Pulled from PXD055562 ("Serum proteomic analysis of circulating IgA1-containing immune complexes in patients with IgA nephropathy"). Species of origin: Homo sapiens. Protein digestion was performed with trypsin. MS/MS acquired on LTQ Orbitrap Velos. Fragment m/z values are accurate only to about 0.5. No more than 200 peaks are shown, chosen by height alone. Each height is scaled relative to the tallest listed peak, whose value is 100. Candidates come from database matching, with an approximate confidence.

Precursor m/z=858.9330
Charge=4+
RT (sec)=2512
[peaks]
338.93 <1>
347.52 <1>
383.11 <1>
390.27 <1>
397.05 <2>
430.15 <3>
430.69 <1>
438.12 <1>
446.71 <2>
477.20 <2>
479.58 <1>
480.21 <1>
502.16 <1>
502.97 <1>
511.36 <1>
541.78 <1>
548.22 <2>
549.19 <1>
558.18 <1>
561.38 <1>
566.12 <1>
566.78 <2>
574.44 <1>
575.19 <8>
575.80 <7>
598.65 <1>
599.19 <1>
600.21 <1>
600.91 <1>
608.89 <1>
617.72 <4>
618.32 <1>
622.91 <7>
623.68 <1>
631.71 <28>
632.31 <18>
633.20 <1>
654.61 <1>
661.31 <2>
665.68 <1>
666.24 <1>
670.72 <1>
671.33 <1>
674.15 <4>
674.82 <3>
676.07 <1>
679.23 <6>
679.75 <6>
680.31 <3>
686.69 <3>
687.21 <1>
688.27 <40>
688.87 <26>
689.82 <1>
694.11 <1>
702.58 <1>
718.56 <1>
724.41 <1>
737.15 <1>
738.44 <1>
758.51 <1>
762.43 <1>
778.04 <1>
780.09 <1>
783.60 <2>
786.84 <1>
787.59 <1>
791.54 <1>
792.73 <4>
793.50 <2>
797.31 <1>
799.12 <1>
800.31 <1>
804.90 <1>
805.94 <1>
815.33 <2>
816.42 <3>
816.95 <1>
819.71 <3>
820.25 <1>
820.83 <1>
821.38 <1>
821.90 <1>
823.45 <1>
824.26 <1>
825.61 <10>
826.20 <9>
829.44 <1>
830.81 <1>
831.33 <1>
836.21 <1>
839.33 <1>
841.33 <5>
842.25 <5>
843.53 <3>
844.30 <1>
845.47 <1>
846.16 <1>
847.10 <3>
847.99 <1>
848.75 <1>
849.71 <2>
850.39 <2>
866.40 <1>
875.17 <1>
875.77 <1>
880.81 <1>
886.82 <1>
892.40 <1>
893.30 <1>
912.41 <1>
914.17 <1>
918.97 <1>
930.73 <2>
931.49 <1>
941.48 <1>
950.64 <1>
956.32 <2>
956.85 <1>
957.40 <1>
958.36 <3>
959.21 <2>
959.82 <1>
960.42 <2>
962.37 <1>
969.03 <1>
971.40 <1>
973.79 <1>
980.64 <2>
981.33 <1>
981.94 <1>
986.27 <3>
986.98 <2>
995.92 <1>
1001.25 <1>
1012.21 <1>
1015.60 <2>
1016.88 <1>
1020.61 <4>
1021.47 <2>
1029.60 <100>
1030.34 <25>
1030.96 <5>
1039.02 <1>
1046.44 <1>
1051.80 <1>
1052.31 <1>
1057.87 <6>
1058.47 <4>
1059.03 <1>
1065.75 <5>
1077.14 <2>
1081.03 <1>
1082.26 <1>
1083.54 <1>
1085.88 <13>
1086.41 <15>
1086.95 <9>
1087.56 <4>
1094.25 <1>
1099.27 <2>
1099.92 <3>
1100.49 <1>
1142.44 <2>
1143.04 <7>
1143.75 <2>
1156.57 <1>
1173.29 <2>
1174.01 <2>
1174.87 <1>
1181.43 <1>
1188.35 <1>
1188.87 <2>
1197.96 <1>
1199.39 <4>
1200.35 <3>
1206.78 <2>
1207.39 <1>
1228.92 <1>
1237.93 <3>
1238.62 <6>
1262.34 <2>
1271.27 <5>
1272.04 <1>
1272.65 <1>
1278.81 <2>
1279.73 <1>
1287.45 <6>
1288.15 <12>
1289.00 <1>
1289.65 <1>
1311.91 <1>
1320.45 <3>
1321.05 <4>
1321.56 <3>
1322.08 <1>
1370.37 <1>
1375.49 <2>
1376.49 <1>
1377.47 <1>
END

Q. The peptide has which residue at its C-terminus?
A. Arginine (R)

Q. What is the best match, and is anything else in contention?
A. HTTCNHVVEQLLPTSAWGTHYVVPTLASQSR [confident]

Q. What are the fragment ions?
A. [(548.22, "y5"), (549.19, "y5 isotope"), (575.19, "b10++"), (631.71, "b11++"), (688.27, "b12++"), (826.20, "b22+++"), (1029.60, "y19++"), (1030.34, "b19-NH3++"), (1086.41, "y20++"), (1271.27, "y23++")]